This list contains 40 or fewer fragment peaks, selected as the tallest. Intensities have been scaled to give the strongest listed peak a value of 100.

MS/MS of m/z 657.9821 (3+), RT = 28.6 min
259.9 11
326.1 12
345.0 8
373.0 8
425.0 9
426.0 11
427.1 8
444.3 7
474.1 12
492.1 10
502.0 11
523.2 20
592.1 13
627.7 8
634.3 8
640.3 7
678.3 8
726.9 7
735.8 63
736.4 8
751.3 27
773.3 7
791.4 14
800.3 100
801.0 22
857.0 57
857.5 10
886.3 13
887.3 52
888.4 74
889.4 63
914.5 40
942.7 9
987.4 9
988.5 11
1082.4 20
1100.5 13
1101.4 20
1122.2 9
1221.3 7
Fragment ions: 426.0 y4, 523.2 y5 +P, 751.3 y7 +VE, 627.7 y12 2+, 678.3 y13 2+ +T, 735.8 y14 2+ +D, 800.3 y15 2+ +E, 857.0 y16 2+ +L, 914.5 y17 2+ +D, 942.7 y18 2+ +G, 259.9 b3 +SGD, 373.0 b4 +L, 502.0 b5 +E, 1122.2 b11, 1221.3 b12 +V, 634.3 y6-H2O, 726.9 y14-H2O 2+, 791.4 y15-H2O 2+, 345.0 a4
Ranked matches:
  SGDLEDTFEAGVVEPAHAK, firm, 99%
Precursor mass error: +1.2 ppm; Matched intensity: 51%; Bond coverage: 11 of 18; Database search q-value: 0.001; Source protein: Thermosome subunit beta (thsB, Q9HNI0); Location: 486-504; Observed mass: 1970.924 Da

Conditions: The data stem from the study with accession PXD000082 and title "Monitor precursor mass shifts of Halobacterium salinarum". Species in the dataset: Halobacterium salinarum and Homo sapiens. Recorded for this sample: strain: NRC-1; material: gas vesicle-depleted cell lysate; medium: complex Halobacterium medium with trace metals (CM+). Protease: trypsin. These are CID spectra acquired on LTQ Orbitrap. Expect fragment mass errors of up to 0.5 m/z.